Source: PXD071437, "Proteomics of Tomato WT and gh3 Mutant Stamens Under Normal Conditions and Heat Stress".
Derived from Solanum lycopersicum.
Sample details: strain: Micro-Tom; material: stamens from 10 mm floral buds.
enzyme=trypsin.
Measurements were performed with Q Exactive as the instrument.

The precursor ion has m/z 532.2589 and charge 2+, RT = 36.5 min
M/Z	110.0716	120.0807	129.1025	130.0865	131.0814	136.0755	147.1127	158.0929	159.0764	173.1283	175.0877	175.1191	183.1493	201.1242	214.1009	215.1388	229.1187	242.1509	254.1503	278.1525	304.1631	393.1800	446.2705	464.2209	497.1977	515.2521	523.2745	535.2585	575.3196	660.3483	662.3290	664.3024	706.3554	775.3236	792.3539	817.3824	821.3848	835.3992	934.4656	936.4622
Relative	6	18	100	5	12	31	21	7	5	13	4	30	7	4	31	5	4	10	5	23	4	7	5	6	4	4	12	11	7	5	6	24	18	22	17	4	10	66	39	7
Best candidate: GTIQEAADMK, 0.99
Modified residues: none
Calculated mass: 1062.5016 Da
Intensity explained: 42%
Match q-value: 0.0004
Source protein: isopentenyl-diphosphate Delta-isomerase (IPI, A9LRT7)
Organism: Solanum lycopersicum
Neutral mass: 1062.503 Da
Order not fixed by the main ion series: G1-T2
Identified fragments:
* 129.1025 = y1-H2O
* 130.0865 = y1-NH3
* 131.0814 = a2
* 147.1127 = y1
* 159.0764 = b2
* 254.1503 = b3-H2O
* 278.1525 = y2
* 393.1800 = y3
* 464.2209 = y4
* 535.2585 = y5
* 664.3024 = y6
* 775.3236 = y7-NH3
* 792.3539 = y7
Likely interfering peptide: KVEMELGTR, charge 2, m/z 531.78; its peaks: y1 175.1191, y4 446.2705, y6 706.3554, y7 835.3992, y8 934.4656